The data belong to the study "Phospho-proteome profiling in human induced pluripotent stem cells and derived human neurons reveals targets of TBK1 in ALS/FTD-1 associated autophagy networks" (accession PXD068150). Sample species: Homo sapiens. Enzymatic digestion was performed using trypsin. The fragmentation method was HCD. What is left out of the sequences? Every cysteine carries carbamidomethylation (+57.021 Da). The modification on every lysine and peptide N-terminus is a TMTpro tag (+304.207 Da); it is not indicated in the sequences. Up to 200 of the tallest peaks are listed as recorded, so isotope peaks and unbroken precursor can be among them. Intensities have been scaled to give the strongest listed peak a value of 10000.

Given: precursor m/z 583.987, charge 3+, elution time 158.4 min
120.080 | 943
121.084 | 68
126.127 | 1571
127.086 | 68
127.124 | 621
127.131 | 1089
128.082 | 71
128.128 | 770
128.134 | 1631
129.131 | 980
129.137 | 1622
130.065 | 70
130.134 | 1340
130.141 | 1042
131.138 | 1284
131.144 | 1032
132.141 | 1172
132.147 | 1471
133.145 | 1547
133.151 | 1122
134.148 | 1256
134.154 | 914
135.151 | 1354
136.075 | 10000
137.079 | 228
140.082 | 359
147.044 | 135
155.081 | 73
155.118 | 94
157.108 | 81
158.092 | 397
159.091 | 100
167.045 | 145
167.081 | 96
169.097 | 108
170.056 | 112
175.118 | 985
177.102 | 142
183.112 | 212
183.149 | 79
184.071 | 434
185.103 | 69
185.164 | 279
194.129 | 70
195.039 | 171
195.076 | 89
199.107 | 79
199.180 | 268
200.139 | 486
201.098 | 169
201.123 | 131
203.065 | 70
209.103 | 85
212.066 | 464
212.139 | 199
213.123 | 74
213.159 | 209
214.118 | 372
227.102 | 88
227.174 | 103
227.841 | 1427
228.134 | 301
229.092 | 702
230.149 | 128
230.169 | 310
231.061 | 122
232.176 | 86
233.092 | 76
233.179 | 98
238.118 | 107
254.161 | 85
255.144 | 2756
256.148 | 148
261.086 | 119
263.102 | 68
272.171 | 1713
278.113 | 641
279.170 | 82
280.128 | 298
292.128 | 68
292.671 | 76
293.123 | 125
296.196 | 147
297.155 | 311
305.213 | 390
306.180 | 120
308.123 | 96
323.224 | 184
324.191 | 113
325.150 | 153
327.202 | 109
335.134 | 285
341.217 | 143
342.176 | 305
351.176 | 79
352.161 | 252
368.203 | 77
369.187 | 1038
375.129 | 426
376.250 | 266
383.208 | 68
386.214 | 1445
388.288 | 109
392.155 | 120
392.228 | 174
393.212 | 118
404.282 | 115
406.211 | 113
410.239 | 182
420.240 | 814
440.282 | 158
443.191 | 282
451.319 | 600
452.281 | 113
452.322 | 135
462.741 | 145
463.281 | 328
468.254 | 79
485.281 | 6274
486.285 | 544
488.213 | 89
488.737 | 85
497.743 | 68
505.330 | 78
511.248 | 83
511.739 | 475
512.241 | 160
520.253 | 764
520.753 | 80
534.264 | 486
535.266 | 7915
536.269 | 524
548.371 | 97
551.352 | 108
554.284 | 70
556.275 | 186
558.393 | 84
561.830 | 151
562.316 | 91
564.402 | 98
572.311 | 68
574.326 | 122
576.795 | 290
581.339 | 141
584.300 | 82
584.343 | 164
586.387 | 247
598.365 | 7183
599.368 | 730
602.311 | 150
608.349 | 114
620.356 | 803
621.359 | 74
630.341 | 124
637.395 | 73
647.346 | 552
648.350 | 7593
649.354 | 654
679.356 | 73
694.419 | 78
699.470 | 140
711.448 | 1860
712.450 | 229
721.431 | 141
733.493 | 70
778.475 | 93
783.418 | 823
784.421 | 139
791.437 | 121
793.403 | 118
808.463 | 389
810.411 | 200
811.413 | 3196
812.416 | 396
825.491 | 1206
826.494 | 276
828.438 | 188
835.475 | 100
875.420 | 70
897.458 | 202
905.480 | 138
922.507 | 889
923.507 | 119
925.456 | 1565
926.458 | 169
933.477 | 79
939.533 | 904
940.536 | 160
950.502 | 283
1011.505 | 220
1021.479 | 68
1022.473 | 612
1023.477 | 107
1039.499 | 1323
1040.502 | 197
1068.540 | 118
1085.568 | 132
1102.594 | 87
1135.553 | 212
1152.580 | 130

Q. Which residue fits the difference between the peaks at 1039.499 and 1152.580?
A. The spacing of 113.081 matches leucine or isoleucine (L/I), whose residue mass is 113.084.

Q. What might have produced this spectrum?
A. DDLYNNLIVNPR
P(correct): 99%
Lower-ranked matches: none found

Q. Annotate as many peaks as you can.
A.
175.12 y1
272.17 y2
386.21 y3
485.28 y4
598.37 y5
711.45 y6
825.49 y7
939.53 y8
1102.59 y9
608.35 y10++
420.24 b1
535.27 b2
648.35 b3
811.41 b4
925.46 b5
1039.50 b6
1152.58 b7
157.11 y1-H2O
158.09 y1-NH3
254.16 y2-H2O
255.14 y2-NH3
368.20 y3-H2O
369.19 y3-NH3
468.25 y4-NH3
581.34 y5-NH3
694.42 y6-NH3
808.46 y7-NH3
922.51 y8-NH3
1085.57 y9-NH3
630.34 b3-H2O
793.40 b4-H2O
1021.48 b6-H2O
1022.47 b6-NH3
1135.55 b7-NH3
620.36 a3
783.42 a4
897.46 a5
1011.51 a6
185.16 int(IV-CO)
199.18 int(LI-CO)
200.14 int(NL-CO)
201.10 int(NN-CO)
213.16 int(IV)
214.12 int(VN)
227.17 int(LI)
228.13 int(NL)
229.09 int(NN)
278.11 int(YN)
327.20 int(IVN)
341.22 int(NLI)
342.18 int(NNL)
392.16 int(YNN)
440.28 int(NLIV)
136.08 Imm-Y
305.21 intact tag
126.13 tag reporter
127.12 tag reporter
127.13 tag reporter
128.13 tag reporter
128.13 tag reporter
129.13 tag reporter
129.14 tag reporter
130.13 tag reporter
130.14 tag reporter
131.14 tag reporter
131.14 tag reporter
132.14 tag reporter
132.15 tag reporter
133.15 tag reporter
133.15 tag reporter
134.15 tag reporter
134.15 tag reporter
135.15 tag reporter
137.08 Imm-Y M+1
256.15 y2-NH3 M+1
486.29 y4 M+1
536.27 b2 M+1
599.37 y5 M+1
621.36 a3 M+1
649.35 b3 M+1
712.45 y6 M+1
784.42 a4 M+1
812.42 b4 M+1
826.49 y7 M+1
923.51 y8-NH3 M+1
926.46 b5 M+1
940.54 y8 M+1
1023.48 b6-NH3 M+1
1040.50 b6 M+1

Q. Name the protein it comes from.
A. Arginase-2, mitochondrial (ARG2, P78540), residues 79 to 90.